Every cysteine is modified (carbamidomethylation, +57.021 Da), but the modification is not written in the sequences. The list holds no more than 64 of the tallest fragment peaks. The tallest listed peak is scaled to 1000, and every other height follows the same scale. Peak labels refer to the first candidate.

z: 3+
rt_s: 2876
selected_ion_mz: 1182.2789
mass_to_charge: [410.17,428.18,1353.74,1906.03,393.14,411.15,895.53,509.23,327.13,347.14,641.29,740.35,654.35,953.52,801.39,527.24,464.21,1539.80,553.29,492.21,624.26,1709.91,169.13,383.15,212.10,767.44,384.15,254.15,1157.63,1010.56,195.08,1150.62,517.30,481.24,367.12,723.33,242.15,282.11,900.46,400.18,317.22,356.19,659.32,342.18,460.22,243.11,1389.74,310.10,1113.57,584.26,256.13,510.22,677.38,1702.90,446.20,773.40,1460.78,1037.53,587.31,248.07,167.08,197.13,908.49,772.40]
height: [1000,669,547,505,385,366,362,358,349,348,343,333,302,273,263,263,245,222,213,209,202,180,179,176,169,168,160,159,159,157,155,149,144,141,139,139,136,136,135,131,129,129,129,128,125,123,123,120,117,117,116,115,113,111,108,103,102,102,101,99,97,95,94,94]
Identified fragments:
169.13 → internal VP-CO
195.08 → b2-NH3+
197.13 → internal VP
212.10 → b2+
242.15 → internal IQ
243.11 → internal QN
248.07 → internal SC
254.15 → internal PVG
310.10 → b3-NH3+
317.22 → y3+
327.13 → b3+
342.18 → internal QNV
347.14 → internal VSC
356.19 → internal IQN
400.18 → a4+
410.17 → b4-H2O+
411.15 → b4-NH3+
428.18 → b4+
446.20 → internal VVSC
460.22 → internal SCVI
509.23 → b5-H2O+
510.22 → b5-NH3+
517.30 → y5+
527.24 → b5+
553.29 → internal PVGLGE
584.26 → b6+
587.31 → internal PVFDK
624.26 → b7-NH3+
641.29 → b7+
654.35 → y6+
677.38 → y12++
723.33 → b8-NH3+
740.35 → b8+
767.44 → y7+
895.53 → y8+
953.52 → y18++
1010.56 → y9+
1157.63 → y10+
1353.74 → y12+
1539.80 → y14+
1709.91 → y16+
1906.03 → y18+
Putative IDs:
1. (+26.02)-QGDTVGGVVSCVIQNVPVGLGEPVFDKLHAELGK: 0.90
Monoisotopic mass: 3543.8396 Da
Share of listed intensity explained: 75%
Bonds covered: 18 of 33
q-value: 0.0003
Species: Flavobacterium johnsoniae
Neutral mass: 3543.815 Da
Order taken from the database: Q1-G2, V9-V16, P17-V18, G19-L20, G21-E22, P23-V24, A30-E31, L32-K34

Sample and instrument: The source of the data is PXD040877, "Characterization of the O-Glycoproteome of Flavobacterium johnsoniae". The specimen is from Flavobacterium johnsoniae UW101. Recorded for this sample: strain: UW101; material: soluble fraction; extract: SDS-PAGE gel bands, trypsin digest. Protease: trypsin. Tandem mass spectra were obtained on Orbitrap Fusion Lumos.